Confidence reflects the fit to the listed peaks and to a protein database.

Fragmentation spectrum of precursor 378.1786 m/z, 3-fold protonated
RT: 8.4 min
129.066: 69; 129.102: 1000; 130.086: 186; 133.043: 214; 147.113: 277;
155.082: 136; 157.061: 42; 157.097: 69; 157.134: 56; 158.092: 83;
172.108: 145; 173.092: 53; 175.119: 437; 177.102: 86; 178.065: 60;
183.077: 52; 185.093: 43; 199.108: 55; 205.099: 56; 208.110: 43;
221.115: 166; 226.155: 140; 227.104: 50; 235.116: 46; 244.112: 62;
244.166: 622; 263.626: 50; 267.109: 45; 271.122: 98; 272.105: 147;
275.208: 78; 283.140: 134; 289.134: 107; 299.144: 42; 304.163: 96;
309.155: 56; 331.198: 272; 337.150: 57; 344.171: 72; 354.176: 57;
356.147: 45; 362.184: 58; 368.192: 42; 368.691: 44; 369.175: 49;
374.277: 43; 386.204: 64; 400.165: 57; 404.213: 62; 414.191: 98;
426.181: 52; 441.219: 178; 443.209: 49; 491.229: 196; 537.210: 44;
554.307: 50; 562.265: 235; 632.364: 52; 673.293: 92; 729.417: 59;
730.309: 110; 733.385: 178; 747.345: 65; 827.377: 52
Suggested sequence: C(+57.02)KPGQAC(+57.02)SPK
Confidence: 0.99
Runners-up: none close
Modified residues: carbamidomethylation on C1 and carbamidomethylation on C7
Chemical formula: C45H77N15O15S2
Cleavages seen: 8 of 9
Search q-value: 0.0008
Protein: Mucin-2 (Fcgbpl1, E9PVG8)
Residues: 1016-1025
Protein's organism: Mus musculus
Specificity: one end was not made by the enzyme
Peaks accounted for:
y1-H2O 129.10
y1-NH3 130.09
a1 133.04
y1 147.11
y3-H2O²⁺ 157.10
y2-H2O 226.16
y2 244.17
b2-H2O 271.12
b2-NH3 272.11
internal PGQ 283.14
b2 289.13
y3 331.20
y6-NH3²⁺ 337.15
internal PGQA 354.18
y8-NH3²⁺ 414.19
b4-NH3 426.18
b4 443.21
y4 491.23
y5 562.27
y6-NH3 673.29
y7 747.35
y8-NH3 827.38

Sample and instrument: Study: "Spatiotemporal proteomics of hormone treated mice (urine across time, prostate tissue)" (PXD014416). Origin (species): Mus musculus. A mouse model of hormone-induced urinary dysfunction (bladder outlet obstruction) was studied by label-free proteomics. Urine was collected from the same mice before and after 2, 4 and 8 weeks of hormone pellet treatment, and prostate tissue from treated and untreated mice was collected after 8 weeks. Sample details: material: prostate; treatment: untreated; time: 8 weeks. The digest was prepared with trypsin. Run on Q Exactive, fragmented with HCD.